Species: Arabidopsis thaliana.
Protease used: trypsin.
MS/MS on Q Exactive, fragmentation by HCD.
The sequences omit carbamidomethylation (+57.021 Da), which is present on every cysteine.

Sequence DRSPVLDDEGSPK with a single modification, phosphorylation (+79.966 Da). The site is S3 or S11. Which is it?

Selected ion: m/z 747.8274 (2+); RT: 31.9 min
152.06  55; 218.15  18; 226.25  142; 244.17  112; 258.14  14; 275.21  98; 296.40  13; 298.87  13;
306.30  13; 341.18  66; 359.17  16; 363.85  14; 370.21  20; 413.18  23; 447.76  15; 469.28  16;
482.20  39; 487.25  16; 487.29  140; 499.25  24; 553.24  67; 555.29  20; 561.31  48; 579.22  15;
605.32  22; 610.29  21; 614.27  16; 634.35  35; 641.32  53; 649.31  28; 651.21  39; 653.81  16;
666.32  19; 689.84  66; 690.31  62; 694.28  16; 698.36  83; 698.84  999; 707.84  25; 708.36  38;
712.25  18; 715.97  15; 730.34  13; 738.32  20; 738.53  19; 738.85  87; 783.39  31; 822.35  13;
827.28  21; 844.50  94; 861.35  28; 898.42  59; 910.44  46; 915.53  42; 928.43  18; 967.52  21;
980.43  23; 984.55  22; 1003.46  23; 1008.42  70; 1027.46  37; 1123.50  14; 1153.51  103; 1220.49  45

Judged by b7 at 783.39, b8 at 898.42 and b9 at 1027.46, the fit is to S11 and not to S3. The site is S11, that is, DRSPVLDDEGS[Phospho]PK.

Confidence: confident
Fragment annotation: 244.17 [y2], 359.17 [b3], 370.21 [y4-H3PO4], 499.25 [y5-H3PO4], 555.29 [b5], 579.22 [y5-H2O], 614.27 [y6-H3PO4], 641.32 [y12-H3PO4++], 690.31 [y12++], 698.84 [p-H3PO4++], 712.25 [y6], 783.39 [b7], 827.28 [y7], 898.42 [b8], 1027.46 [b9], 1153.51 [b11-H3PO4]